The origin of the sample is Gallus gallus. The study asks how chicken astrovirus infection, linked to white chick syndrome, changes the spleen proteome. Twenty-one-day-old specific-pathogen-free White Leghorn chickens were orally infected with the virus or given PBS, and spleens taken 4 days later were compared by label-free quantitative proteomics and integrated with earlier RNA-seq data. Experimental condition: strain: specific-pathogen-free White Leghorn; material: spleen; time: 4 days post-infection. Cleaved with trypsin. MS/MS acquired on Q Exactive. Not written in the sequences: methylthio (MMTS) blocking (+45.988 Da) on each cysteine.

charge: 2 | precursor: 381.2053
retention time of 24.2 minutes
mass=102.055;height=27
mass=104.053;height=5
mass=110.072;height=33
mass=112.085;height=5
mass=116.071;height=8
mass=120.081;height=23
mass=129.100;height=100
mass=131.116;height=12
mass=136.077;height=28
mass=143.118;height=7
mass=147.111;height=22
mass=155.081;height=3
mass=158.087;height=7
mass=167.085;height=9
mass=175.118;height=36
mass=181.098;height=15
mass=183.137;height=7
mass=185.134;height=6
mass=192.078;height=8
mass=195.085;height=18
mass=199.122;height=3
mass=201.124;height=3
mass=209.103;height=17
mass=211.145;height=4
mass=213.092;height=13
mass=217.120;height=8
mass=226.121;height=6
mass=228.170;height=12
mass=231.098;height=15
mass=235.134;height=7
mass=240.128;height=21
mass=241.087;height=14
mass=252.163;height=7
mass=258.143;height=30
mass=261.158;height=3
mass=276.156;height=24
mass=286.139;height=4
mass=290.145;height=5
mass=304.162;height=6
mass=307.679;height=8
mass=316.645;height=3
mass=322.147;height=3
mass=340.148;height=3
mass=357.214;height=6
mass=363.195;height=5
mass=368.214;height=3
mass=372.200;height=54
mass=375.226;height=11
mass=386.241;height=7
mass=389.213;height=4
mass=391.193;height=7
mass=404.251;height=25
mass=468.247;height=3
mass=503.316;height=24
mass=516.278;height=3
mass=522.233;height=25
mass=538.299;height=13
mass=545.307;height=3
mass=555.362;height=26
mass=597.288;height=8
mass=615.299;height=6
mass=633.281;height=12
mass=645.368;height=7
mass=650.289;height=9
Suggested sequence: SLGDLEK (confidence 0.35); TVGEVEK (confidence 0.25)
Measured neutral mass: 760.396 Da
Assignments (top candidate): 102.06 immonium E, 147.11 y1, 201.12 b2, 258.14 b3, 276.16 y2, 372.20 parent-H2O++, 468.25 b5-H2O, 597.29 b6-H2O, 615.30 b6